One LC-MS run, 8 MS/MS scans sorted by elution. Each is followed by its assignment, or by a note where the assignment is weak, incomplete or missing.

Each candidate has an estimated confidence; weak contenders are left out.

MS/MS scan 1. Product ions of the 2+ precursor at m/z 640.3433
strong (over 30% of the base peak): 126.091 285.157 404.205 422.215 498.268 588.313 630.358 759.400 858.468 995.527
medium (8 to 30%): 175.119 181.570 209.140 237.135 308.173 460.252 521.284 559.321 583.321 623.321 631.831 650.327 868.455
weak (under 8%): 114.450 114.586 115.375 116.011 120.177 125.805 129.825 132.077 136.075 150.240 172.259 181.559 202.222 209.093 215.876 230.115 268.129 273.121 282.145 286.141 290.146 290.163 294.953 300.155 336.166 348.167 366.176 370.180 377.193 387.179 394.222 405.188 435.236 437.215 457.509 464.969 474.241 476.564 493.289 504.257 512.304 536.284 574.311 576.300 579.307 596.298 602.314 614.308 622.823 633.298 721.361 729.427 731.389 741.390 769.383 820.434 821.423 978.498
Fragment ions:
m/z 175.119: y1+ +R
m/z 290.146: y2+ +D
m/z 460.252: y3+ +K[+42.0106]
m/z 559.321: y4+ +V
m/z 630.358: y5+ +A
m/z 759.400: y6+ +E
m/z 858.468: y7+ +V
m/z 995.527: y8+ +H
m/z 498.268: y8++
m/z 583.321: y9++ +K[+42.0106]
m/z 285.157: b2+ +NK[+42.0106]
m/z 422.215: b3+ +H
m/z 521.284: b4+ +V
m/z 650.327: b5+ +E
m/z 721.361: b6+ +A
m/z 820.434: b7+ +V
m/z 273.121: y2-NH3+
m/z 741.390: y6-H2O+
m/z 978.498: y8-NH3+
m/z 574.311: y9-H2O++
m/z 268.129: b2-NH3+
m/z 404.205: b3-H2O+
m/z 405.188: b3-NH3+
m/z 504.257: b4-NH3+
m/z 633.298: b5-NH3+
m/z 394.222: a3+
m/z 493.289: a4+
m/z 631.831: precursor-NH3++
m/z 209.140: HV-CO internal
m/z 237.135: HV internal
m/z 282.145: VEA-H2O internal
m/z 286.141: K[+42.0106]D internal
m/z 300.155: VEA internal
m/z 308.173: K[+42.0106]H internal
m/z 348.167: HVE-H2O internal
m/z 366.176: HVE internal
m/z 437.215: HVEA internal
m/z 536.284: K[+42.0106]HVE internal
m/z 126.091: imm. K(ac)-NH3
Interpretation: NK[+42.0106]HVEAVK[+42.0106]DR
Confidence: probable, 90%
Close rivals: nothing close
PTMs: acetylation on K2 and acetylation on K8
Precursor mass error: +3.1 ppm

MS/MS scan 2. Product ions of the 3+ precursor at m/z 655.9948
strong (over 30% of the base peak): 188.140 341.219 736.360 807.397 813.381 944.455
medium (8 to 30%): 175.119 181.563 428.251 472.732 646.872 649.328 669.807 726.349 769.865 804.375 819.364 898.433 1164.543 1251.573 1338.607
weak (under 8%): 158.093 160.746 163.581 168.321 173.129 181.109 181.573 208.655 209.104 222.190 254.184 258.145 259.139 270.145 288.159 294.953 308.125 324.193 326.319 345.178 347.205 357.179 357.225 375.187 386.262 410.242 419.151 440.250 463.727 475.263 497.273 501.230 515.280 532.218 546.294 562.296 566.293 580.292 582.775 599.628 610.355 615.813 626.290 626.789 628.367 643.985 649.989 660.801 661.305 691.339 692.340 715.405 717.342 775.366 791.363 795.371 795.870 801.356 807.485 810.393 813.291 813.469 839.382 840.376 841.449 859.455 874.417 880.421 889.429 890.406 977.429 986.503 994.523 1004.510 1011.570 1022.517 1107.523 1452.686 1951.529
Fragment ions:
m/z 175.119: y1+ +R
m/z 347.205: y3+ +AT
m/z 475.263: y4+ +Q
m/z 562.296: y5+ +S
m/z 649.328: y6+ +S
m/z 736.360: y7+ +S
m/z 807.397: y8+ +A
m/z 944.455: y9+ +H
m/z 472.732: y9++
m/z 1107.523: y10+ +Y
m/z 1164.543: y11+ +G
m/z 582.775: y11++
m/z 1251.573: y12+ +S
m/z 626.290: y12++
m/z 1338.607: y13+ +S
m/z 669.807: y13++
m/z 726.349: y14++ +I
m/z 769.865: y15++ +S
m/z 813.381: y16++ +S
m/z 898.433: y17++ +K[+42.0106]
m/z 341.219: b2+ +K[+42.0106]K[+42.0106]
m/z 428.251: b3+ +S
m/z 515.280: b4+ +S
m/z 258.145: b4++
m/z 628.367: b5+ +I
m/z 715.405: b6+ +S
m/z 859.455: b8+ +SG
m/z 1022.517: b9+ +Y
m/z 580.292: b10++ +H
m/z 615.813: b11++ +A
m/z 810.393: b15++
m/z 158.093: y1-NH3+
m/z 259.139: y2-NH3+
m/z 463.727: y9-H2O++
m/z 660.801: y13-H2O++
m/z 717.342: y14-H2O++
m/z 804.375: y16-H2O++
m/z 889.429: y17-H2O++
m/z 324.193: b2-NH3+
m/z 410.242: b3-H2O+
m/z 497.273: b4-H2O+
m/z 610.355: b5-H2O+
m/z 841.449: b8-H2O+
m/z 1004.510: b9-H2O+
m/z 994.523: a9+
m/z 649.989: precursor-H2O+++
m/z 181.109: HA-CO internal
m/z 209.104: HA internal
m/z 270.145: SSI-H2O internal
m/z 288.159: SSI internal
m/z 308.125: SGY internal
m/z 345.178: K[+42.0106]SS internal
m/z 375.187: SSIS internal
m/z 626.789: y12++ isotope
m/z 661.305: y13-H2O++ isotope
Interpretation: K[+42.0106]K[+42.0106]SSISSGYHASSSQATR
Confidence: probable, 85%
Close rivals: none of these (outside chance, 15%)
PTMs: acetylation on K1 and acetylation on K2
Precursor mass error: +3.8 ppm

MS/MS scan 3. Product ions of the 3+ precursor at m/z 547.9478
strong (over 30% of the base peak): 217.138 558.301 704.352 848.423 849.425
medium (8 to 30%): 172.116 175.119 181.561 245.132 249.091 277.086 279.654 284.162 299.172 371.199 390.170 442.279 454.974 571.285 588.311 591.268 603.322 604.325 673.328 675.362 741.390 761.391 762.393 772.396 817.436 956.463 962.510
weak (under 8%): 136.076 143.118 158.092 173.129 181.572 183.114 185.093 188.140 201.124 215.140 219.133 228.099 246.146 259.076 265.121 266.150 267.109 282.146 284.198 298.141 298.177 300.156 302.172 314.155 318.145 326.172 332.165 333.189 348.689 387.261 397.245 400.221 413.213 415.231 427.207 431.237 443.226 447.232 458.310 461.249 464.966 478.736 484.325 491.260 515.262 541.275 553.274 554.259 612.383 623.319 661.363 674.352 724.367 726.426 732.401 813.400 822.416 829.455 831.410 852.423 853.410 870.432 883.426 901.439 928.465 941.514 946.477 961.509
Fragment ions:
m/z 175.119: y1+ +R
m/z 333.189: y3+ +SA
m/z 461.249: y4+ +Q
m/z 558.301: y5+ +P
m/z 279.654: y5++
m/z 673.328: y6+ +D
m/z 772.396: y7+ +V
m/z 901.439: y8+ +E
m/z 299.172: b2+ +K[+42.0106]Q
m/z 400.221: b3+ +T
m/z 571.285: b5+ +GN
m/z 741.390: b6+ +K[+42.0106]
m/z 371.199: b6++
m/z 870.432: b7+ +E
m/z 158.092: y1-NH3+
m/z 541.275: y5-NH3+
m/z 883.426: y8-H2O+
m/z 282.146: b2-NH3+
m/z 553.274: b5-H2O+
m/z 554.259: b5-NH3+
m/z 724.367: b6-NH3+
m/z 852.423: b7-H2O+
m/z 853.410: b7-NH3+
m/z 427.207: b7-NH3++
m/z 143.118: a1+
m/z 443.226: TGNK[+42.0106] internal
Interpretation: K[+42.0106]QTGNK[+42.0106]EVDPQSAR
Confidence: probable, 85%
Close rivals: none of these (outside chance, 15%)
PTMs: acetylation on K1 and acetylation on K6
Precursor mass error: +5.9 ppm

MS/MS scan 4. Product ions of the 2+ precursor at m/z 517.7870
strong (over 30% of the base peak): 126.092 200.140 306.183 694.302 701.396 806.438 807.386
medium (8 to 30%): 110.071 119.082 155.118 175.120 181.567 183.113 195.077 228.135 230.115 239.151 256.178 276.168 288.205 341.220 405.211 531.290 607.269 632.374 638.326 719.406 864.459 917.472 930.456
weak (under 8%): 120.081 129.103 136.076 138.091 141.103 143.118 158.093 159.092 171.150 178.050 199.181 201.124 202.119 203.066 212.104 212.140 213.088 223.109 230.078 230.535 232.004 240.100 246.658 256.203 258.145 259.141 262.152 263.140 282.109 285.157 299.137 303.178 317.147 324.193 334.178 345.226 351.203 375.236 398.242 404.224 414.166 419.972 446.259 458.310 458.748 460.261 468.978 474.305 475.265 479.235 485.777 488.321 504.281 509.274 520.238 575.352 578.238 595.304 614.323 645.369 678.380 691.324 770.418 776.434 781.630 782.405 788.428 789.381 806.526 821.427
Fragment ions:
m/z 175.120: y1+ +R
m/z 288.205: y2+ +I
m/z 531.290: y4+ +NE
m/z 701.396: y5+ +K[+42.0106]
m/z 351.203: y5++
m/z 864.459: y6+ +Y
m/z 334.178: b2+ +K[+42.0106]Y
m/z 504.281: b3+ +K[+42.0106]
m/z 158.093: y1-NH3+
m/z 317.147: b2-NH3+
m/z 143.118: a1+
m/z 306.183: a2+
m/z 509.274: precursor-NH3++
m/z 126.092: imm. K(ac)-NH3
m/z 136.076: imm. Y
Interpretation: K[+42.0106]YK[+42.0106]NEIR
Confidence: probable, 90%
Close rivals: nothing close
PTMs: acetylation on K1 and acetylation on K3
Precursor mass error: +3.7 ppm

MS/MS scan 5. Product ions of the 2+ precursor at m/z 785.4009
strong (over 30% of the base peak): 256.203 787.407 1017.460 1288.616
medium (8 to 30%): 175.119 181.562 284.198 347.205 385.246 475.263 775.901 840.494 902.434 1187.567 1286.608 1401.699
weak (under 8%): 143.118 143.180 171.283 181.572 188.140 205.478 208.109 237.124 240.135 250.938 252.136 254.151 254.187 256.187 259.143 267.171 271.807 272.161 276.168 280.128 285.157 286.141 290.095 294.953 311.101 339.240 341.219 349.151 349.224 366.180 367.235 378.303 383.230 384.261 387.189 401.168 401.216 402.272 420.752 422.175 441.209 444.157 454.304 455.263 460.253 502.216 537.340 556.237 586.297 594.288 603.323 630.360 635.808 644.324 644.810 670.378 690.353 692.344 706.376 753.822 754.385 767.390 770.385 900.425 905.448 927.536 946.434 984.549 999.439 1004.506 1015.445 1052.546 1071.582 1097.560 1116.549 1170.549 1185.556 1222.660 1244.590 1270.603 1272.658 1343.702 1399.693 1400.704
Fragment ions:
m/z 175.119: y1+ +R
m/z 460.253: y4+ +STP
m/z 630.360: y5+ +K[+42.0106]
m/z 840.494: y7+ +PI
m/z 420.752: y7++
m/z 927.536: y8+ +S
m/z 984.549: y9+ +G
m/z 1071.582: y10+ +S
m/z 455.263: y8-H2O++
m/z 208.109: b2-H2O+
m/z 280.128: b3-NH3+
m/z 366.180: b4-H2O+
m/z 143.118: imm. K(ac)
Interpretation: QPASN[+0.9840]SGSPIK[+42.0106]STPR
Confidence: uncertain, 40%
Close rivals: Q[+0.9840]PASNSGSPIK[+42.0106]STPR (outside chance, 25%); QPASNSGSPIK[+42.0106]STPR selected as M+1 (outside chance, 10%); none of these (outside chance, 25%)

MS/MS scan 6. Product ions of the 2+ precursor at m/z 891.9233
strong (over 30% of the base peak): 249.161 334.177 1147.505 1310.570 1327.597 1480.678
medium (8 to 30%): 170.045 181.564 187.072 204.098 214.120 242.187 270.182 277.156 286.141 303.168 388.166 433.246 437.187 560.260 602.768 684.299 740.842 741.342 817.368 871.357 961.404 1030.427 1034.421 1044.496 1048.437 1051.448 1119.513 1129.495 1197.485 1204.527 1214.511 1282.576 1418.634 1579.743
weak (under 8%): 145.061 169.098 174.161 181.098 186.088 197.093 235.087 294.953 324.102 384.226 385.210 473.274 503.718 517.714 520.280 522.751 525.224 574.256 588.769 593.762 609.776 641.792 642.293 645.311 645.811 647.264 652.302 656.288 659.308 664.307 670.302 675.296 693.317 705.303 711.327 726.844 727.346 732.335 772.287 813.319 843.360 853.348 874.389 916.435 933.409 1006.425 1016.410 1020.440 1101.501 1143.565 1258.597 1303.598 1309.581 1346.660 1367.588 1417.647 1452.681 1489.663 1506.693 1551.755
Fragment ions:
m/z 204.098: y2+ +NA
m/z 303.168: y3+ +V
m/z 473.274: y4+ +K[+42.0106]
m/z 1346.660: y11+
m/z 1506.693: y12+ +C[+57.0215]
m/z 277.156: b2+ +LY
m/z 437.187: b3+ +C[+57.0215]
m/z 664.307: b5+ +GK[+42.0106]
m/z 961.404: b7+ +C[+57.0215]H
m/z 1048.437: b8+ +S
m/z 1147.505: b9+ +V
m/z 574.256: b9++
m/z 1310.570: b10+ +Y
m/z 1480.678: b11+ +K[+42.0106]
m/z 740.842: b11++
m/z 1579.743: b12+ +V
m/z 186.088: y2-H2O+
m/z 187.072: y2-NH3+
m/z 286.141: y3-NH3+
m/z 1489.663: y12-NH3+
m/z 1030.427: b8-H2O+
m/z 1129.495: b9-H2O+
m/z 732.335: b11-NH3++
m/z 249.161: a2+
m/z 933.409: a7+
m/z 1020.440: a8+
m/z 1119.513: a9+
m/z 1282.576: a10+
m/z 1452.681: a11+
m/z 1551.755: a12+
m/z 384.226: K[+42.0106]VN internal
m/z 388.166: C[+57.0215]GK[+42.0106] internal
m/z 433.246: VYK[+42.0106] internal
m/z 520.280: SVYK[+42.0106] internal
m/z 525.224: GK[+42.0106]C[+57.0215]H internal
m/z 741.342: b11++ isotope
Interpretation: LYC[+57.0215]GK[+42.0106]C[+57.0215]HSVYK[+42.0106]VNA
Confidence: probable, 90%
Close rivals: nothing close
PTMs: carbamidomethylation on C3, acetylation on K5, carbamidomethylation on C6 and acetylation on K11
Precursor mass error: +5.1 ppm

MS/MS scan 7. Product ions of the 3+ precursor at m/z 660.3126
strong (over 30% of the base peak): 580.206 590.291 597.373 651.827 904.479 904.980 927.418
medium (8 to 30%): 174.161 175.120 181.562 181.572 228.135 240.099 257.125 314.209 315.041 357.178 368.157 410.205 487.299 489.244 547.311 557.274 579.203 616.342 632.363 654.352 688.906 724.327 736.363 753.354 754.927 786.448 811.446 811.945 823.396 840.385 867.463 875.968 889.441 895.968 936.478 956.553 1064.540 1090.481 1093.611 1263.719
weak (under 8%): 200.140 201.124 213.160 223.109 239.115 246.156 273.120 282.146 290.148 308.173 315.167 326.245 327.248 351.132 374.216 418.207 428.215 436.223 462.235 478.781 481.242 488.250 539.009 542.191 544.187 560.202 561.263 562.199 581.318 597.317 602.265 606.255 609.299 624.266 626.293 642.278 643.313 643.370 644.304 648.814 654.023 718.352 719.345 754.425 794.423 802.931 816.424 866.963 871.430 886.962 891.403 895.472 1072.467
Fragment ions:
m/z 175.120: y1+ +R
m/z 290.148: y2+ +D
m/z 418.207: y3+ +Q
m/z 489.244: y4+ +A
m/z 590.291: y5+ +T
m/z 753.354: y6+ +Y
m/z 840.385: y7+ +S
m/z 927.418: y8+ +S
m/z 1090.481: y9+ +Y
m/z 428.215: b3+ +EQK[+42.0106]
m/z 719.345: b6+ +FSG
m/z 889.441: b7+ +K[+42.0106]
m/z 273.120: y2-NH3+
m/z 1072.467: y9-H2O+
m/z 240.099: b2-H2O+
m/z 410.205: b3-H2O+
m/z 557.274: b4-H2O+
m/z 644.304: b5-H2O+
m/z 871.430: b7-H2O+
m/z 436.223: b7-H2O++
m/z 561.263: b9-H2O++
m/z 315.167: SGK[+42.0106] internal
m/z 462.235: K[+42.0106]FSG internal
Interpretation: EQK[+42.0106]FSGK[+42.0106]YSSYTAQDR
Confidence: probable, 90%
Close rivals: nothing close
PTMs: acetylation on K3 and acetylation on K7
Precursor mass error: +4.6 ppm

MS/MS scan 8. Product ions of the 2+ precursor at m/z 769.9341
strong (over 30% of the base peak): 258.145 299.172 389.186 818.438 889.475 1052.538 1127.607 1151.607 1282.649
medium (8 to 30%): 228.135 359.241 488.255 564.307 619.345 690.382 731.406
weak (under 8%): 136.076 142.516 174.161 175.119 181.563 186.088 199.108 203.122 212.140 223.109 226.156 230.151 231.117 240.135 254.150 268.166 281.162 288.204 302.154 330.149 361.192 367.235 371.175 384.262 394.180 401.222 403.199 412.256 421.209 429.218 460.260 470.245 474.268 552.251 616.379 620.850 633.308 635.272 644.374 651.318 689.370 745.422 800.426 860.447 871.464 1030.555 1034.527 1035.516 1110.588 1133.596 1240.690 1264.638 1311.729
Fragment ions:
m/z 175.119: y1+ +R
m/z 288.204: y2+ +I
m/z 616.379: y5+ +K[+42.0106]AS
m/z 745.422: y6+ +E
m/z 860.447: y7+ +D
m/z 1030.555: y8+ +K[+42.0106]
m/z 1127.607: y9+ +P
m/z 564.307: y9++
m/z 1240.690: y10+ +I
m/z 620.850: y10++
m/z 1311.729: y11+ +A
m/z 228.135: b2+ +IN
m/z 299.172: b3+ +A
m/z 412.256: b4+ +I
m/z 1110.588: y9-NH3+
m/z 281.162: b3-H2O+
m/z 384.262: a4+
Interpretation: INAIPK[+42.0106]DEK[+42.0106]ASIR
Confidence: probable, 90%
Close rivals: nothing close
PTMs: acetylation on K6 and acetylation on K9
Precursor mass error: +4.7 ppm

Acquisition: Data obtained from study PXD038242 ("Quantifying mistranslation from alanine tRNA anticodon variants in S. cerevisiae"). Source species: Saccharomyces cerevisiae. Sample details: material: cells; medium: medium lacking leucine and uracil. Digestion protease: trypsin. Setup: Orbitrap Eclipse, HCD.